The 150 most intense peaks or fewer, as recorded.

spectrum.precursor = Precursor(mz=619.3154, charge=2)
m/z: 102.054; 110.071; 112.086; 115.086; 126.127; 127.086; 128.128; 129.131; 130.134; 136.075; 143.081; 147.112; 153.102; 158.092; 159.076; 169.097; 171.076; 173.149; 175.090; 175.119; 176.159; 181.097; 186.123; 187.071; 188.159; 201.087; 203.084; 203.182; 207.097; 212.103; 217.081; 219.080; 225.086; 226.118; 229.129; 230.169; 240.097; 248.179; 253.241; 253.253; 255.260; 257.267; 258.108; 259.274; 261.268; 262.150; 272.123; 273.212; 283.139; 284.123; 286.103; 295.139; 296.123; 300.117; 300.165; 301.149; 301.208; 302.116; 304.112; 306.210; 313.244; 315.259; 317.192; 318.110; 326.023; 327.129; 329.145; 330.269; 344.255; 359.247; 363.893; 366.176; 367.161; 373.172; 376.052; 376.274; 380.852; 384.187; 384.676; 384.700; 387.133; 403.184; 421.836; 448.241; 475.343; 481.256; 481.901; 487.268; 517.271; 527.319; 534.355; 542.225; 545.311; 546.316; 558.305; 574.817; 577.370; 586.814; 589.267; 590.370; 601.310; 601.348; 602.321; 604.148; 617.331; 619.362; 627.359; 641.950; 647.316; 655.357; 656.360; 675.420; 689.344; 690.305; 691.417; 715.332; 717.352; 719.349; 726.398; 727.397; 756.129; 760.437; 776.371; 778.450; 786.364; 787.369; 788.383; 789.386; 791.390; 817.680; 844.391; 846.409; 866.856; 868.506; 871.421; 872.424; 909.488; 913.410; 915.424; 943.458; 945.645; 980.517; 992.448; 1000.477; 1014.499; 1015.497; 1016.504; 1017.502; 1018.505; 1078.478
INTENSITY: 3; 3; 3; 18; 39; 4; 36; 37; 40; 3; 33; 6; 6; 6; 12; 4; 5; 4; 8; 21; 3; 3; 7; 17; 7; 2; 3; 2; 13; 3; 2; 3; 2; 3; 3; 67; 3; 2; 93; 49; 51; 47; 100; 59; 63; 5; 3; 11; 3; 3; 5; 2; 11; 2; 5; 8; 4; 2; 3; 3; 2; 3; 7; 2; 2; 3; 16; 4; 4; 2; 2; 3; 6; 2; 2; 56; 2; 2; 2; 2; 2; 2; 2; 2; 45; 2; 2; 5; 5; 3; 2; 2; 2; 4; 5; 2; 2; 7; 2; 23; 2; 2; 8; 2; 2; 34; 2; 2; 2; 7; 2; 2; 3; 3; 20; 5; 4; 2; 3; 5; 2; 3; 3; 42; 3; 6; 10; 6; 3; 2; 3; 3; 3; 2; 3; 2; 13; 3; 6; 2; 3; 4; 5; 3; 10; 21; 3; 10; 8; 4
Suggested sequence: AADAMSTDVK(+229.16) (prob. 99%)
Error: -4.9 ppm; Matched intensity: 41%; Bond coverage: 8 of 9; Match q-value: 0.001; Source protein: Protein disulfide-isomerase (MGAL_10B041861, A0A8B6G1S8); Residues whose order the peaks leave open: none
Ion assignments: a2 (115.086), reporter ion (126.127), reporter ion (128.128), reporter ion (129.131), reporter ion (130.134), b2 (143.081), cleaved tag (230.169), b3-H2O (240.097), b3 (258.108), STD-H2O internal (286.103), a4 (301.149), STD internal (304.112), DAM internal (318.110), b4 (329.145), y1-NH3 (359.247), y1 (376.274), STDV internal (403.184), y2 (475.343), y3 (590.370), y4 (691.417), y5-H2O (760.437), y5 (778.450), y6 (909.488), y7 (980.517)

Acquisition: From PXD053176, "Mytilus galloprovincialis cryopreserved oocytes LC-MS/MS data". Sampled organism(s): Mytilus galloprovincialis. Digestion was done with trypsin. The data come from LTQ Orbitrap Elite.